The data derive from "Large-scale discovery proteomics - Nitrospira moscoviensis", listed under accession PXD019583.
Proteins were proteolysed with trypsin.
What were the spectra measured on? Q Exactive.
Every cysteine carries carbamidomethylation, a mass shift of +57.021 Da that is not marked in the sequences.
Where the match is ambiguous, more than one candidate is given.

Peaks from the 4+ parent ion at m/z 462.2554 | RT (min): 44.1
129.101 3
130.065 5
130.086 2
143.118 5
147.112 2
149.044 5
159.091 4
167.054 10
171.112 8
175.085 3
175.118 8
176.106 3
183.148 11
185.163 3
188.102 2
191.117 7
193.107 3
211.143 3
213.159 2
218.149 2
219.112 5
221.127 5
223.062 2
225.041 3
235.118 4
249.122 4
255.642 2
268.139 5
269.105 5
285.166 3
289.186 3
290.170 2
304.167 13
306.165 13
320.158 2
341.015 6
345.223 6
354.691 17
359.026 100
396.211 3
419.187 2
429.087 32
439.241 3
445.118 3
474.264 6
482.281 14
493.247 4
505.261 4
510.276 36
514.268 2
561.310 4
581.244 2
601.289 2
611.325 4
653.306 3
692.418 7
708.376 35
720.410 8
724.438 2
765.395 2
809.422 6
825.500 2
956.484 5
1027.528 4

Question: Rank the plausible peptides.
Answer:
1. QRPGAPIVAFTPHEGIR, 99%

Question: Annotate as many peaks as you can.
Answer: 510.276 is b5; 708.376 is y6; 354.691 is y6++; 482.281 is a5; 306.165 is y5++; 304.167 is b6++; 720.410 is b7; 175.118 is y1; 692.418 is a7; 809.422 is y7; 345.223 is y3; 474.264 is y4; 956.484 is y8; 268.139 is b2-NH3; 611.325 is y5; 505.261 is y9-H2O++; 1027.528 is y9; 493.247 is b5-NH3; 561.310 is b11-NH3++; 396.211 is y7-H2O++; 439.241 is b4; 285.166 is b2; 255.642 is b5++; 320.158 is AFT internal; 514.268 is y9++